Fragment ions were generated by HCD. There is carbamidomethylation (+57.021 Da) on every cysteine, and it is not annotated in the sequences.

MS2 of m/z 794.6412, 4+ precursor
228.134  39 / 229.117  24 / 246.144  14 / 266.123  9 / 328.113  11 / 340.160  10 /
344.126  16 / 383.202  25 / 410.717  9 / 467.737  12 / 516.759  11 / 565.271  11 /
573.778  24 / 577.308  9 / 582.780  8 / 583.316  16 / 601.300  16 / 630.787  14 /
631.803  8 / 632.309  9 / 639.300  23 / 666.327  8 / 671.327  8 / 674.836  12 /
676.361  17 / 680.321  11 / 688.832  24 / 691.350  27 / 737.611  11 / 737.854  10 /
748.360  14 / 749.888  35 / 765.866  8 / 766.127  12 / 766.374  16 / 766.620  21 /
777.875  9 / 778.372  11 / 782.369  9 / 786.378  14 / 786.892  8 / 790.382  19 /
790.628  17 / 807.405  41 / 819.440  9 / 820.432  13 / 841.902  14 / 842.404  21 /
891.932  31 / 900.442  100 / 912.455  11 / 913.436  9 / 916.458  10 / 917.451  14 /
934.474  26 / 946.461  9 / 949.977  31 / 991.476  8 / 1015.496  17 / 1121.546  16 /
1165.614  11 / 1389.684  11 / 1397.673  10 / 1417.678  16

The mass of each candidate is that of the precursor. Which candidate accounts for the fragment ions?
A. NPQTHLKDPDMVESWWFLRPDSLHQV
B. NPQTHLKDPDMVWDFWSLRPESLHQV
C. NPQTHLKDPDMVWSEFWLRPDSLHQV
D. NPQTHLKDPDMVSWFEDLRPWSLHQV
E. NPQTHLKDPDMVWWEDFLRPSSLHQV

B: NPQTHLKDPDMVWDFWSLRPESLHQV. Series b and y, matched ions: 17 for A, 21 for B, 18 for C, 17 for D and 18 for E.

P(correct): 0.99
Assignments:
- 900.442: y14++
- 807.405: y13++
- 228.134: y2-H2O+
- 749.888: y12++
- 891.932: y14-NH3++
- 949.977: y15++
- 691.350: b6+
- 934.474: b8+
- 383.202: y3+
- 229.117: y2-NH3+
- 688.832: b12++
- 573.778: b10++
- 639.300: b11++
- 766.620: y25++++ 2nd isotope
- 790.382: parent-NH3++++
- 676.361: y11++
- 790.628: parent-NH3++++ isotope
- 1015.496: y16++
- 583.316: y5+
- 1121.546: y18++
- 766.374: y25++++ isotope
- 344.126: internal-PDM
- 630.787: b11-NH3++
- 786.378: y19+++
- 246.144: y2+
- 917.451: b8-NH3+
- 766.127: y25++++
- 467.737: b8++
- 1165.614: y10+
- 565.271: b10-NH3++
- 328.113: internal-DPD
- 680.321: b12-NH3++
- 912.455: y22+++
- 340.160: b3+
- 916.458: b8-H2O+
- 577.308: internal-PQTHL
- 819.440: b7+
- 266.123: internal-HQ